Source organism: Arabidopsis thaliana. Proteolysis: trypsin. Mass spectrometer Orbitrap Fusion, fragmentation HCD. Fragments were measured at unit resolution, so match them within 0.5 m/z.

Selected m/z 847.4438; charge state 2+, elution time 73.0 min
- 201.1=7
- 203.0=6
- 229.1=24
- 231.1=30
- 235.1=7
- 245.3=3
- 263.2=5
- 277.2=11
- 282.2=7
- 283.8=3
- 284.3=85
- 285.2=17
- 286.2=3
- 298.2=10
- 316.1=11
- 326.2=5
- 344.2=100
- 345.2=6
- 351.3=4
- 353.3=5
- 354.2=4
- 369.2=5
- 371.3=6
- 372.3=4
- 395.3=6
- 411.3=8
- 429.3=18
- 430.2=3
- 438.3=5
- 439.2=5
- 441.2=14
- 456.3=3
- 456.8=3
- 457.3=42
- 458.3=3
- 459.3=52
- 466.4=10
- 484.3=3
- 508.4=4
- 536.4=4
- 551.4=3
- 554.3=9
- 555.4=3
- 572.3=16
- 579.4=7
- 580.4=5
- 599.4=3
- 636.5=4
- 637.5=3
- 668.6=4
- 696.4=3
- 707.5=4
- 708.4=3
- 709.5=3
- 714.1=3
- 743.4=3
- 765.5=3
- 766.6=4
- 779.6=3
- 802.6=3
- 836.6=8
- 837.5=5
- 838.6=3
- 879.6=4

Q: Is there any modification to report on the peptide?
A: No, none to report.

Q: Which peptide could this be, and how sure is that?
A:
#1 APIAILGAEIDQMSPPA (very high)

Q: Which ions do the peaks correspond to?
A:
284.3,y3
371.3,y4
282.2,b3
353.3,b4
466.4,b5
579.4,b6
636.5,b7
707.5,b8
836.6,b9
484.3,y5-H2O
438.3,a5
551.4,a6
837.5,b9 M+1

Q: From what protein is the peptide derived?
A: Dienelactone hydrolase domain-containing protein (At3g23600, A0A654FBX6), residues 163 to 179 (not unique: other genes encoding it, 3).

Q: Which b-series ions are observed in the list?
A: b3, b4, b5, b6, b7, b8 and b9.

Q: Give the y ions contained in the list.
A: y3 and y4.